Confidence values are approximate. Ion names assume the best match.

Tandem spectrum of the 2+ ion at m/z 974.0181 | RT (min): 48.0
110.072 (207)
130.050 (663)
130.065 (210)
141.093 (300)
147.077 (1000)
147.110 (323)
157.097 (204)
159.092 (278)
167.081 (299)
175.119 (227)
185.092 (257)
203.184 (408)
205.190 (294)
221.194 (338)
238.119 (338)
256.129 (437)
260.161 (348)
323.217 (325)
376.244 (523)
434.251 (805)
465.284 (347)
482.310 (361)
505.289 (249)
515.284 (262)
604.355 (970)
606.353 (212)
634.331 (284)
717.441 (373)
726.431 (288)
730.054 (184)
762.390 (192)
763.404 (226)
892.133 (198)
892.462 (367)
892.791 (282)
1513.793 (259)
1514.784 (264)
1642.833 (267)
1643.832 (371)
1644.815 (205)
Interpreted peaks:
| m/z | ion |
|---|---|
| 175.119 | y1+ |
| 434.251 | b1+ |
| 465.284 | y4-NH3+ |
| 482.310 | y4+ |
| 505.289 | b2+ |
| 634.331 | b3+ |
| 726.431 | y6+ |
| 762.390 | b4+ |
| 1513.793 | y13+ |
| 1514.784 | y13+ isotope |
| 1642.833 | b12-NH3+ |
| 1643.832 | b12-NH3+ isotope |
Peptide candidates:
- [iTRAQ8plex]-EAEQTVQMPFPPLR, probability 99%
Modifications: an iTRAQ 8-plex tag on the N-terminus
Formula: C80[13C]7H139N22[15N]O25S
Precursor error: -1.1 ppm
Cleavages seen: 7 of 13
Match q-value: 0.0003
Protein match: Protein containing Polysaccharide lyase family 8, central (C7M84_023749, A0A3R7QLT7)
Protein's organism: Penaeus vannamei
Observed mass: 1946.022 Da
Order not shown by the fragments: T5-M8, P9-F10, P11-L13

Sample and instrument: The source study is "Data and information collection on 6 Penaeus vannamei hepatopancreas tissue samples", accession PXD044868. In terms of species, the sample is from Penaeus vannamei. Recorded for this sample: material: hepatopancreas; treatment: white spot syndrome virus infection; time: 12 h post infection. Protease for the digest: trypsin. The instrument was Q Exactive HF.